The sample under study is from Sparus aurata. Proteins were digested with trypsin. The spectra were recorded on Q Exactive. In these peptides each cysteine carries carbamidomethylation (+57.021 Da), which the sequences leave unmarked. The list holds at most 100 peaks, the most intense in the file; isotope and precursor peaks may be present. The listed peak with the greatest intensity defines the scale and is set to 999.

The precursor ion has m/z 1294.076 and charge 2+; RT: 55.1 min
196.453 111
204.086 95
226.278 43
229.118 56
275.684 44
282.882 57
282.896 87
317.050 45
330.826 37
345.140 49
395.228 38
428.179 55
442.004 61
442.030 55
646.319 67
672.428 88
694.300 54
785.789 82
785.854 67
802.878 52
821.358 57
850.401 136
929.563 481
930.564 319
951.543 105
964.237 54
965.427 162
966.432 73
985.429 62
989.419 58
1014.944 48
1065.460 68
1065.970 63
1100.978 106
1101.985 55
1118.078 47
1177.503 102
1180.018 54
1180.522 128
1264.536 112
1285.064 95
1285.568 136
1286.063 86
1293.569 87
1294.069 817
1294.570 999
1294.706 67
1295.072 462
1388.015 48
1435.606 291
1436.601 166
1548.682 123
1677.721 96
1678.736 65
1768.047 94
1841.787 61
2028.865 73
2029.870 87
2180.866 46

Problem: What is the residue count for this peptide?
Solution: 24 residues in total.

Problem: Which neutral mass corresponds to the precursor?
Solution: 2586.137 Da, calculated as (m/z − 1.00728) × 2.

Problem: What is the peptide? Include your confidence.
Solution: IDSAATSTYEIGNSPDDRGQACMK (very strong, 99%)

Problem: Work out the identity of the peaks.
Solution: 229.118 (b2) | 345.140 (int(DSAA)) | 694.300 (y6) | 850.401 (y7) | 965.427 (y8) | 966.432 (y8 13C) | 1014.944 (y18++) | 1065.460 (y19++) | 1065.970 (y19++ 13C) | 1100.978 (y20++) | 1177.503 (y10) | 1180.018 (y22++) | 1180.522 (y22++ 13C) | 1264.536 (y11) | 1285.064 (p-H2O++) | 1285.568 (p-H2O++ 13C) | 1286.063 (p-H2O++ 13C2) | 1294.069 (p++) | 1294.570 (p++ 13C) | 1295.072 (p++ 13C2) | 1435.606 (y13) | 1436.601 (y13 13C) | 1548.682 (y14) | 1677.721 (y15) | 1678.736 (y15 13C) | 2028.865 (y18) | 2029.870 (y18 13C)